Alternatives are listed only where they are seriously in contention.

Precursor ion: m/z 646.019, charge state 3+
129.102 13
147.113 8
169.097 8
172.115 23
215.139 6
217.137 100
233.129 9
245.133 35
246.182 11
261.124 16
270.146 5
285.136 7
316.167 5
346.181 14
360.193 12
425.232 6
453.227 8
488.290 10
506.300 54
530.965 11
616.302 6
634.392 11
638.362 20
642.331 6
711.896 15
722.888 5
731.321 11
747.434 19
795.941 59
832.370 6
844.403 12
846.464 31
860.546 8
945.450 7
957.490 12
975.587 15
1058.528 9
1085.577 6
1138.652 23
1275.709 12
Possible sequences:
1) MLTPAFHYDILKPYVK (99%)
Elemental formula: C94H142N20O22S
Calculated mass: 1935.0328 Da
Share of listed intensity explained: 81%
Bonds covered: 10 of 15
Residues whose order the peaks leave open: M1-L2, P4-A5, D9-L11, P13-Y14
Assigned peaks:
129.102 → y1-H2O
147.113 → y1
169.097 → int PA
215.139 → int LT
217.137 → a2
233.129 → int PY-CO
245.133 → b2
246.182 → y2
261.124 → int PY
270.146 → int TPA
285.136 → int FH
316.167 → int PAF
346.181 → b3
360.193 → int PYV
453.227 → int PAFH
488.290 → y4-H2O
506.300 → y4
530.965 → y13^3
634.392 → y5
638.362 → y10^2
711.896 → y11^2
731.321 → int PAFHYD
795.941 → y13^2
846.464 → y14^2
975.587 → y8
1138.652 → y9
1275.709 → y10

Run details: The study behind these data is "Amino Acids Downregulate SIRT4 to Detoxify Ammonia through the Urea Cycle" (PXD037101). Derived from Mus musculus. Experimental condition: material: liver; extract: carbamyl-lysine peptide immunoenrichment. Proteins were cut into peptides with trypsin. The fragmentation method was HCD, and the measurements were made on Orbitrap Fusion Lumos.